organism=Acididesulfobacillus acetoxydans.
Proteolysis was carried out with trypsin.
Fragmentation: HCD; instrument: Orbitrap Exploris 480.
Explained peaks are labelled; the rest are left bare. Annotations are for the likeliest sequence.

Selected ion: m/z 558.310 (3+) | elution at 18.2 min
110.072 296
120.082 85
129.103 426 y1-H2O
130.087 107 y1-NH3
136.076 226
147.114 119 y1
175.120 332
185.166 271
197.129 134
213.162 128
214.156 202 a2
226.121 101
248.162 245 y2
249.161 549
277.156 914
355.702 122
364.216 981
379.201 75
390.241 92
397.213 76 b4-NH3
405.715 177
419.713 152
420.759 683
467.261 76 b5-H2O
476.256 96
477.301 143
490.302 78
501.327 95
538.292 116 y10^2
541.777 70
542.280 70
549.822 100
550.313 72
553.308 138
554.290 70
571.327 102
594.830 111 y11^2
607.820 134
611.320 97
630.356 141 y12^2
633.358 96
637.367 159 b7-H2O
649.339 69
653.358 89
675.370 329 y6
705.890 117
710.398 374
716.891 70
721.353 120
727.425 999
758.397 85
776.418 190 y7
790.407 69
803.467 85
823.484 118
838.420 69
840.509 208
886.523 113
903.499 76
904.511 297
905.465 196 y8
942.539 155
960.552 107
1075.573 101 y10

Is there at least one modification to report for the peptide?
No, nothing to report.

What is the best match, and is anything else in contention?
QIATALGLETPSKDTK - 99%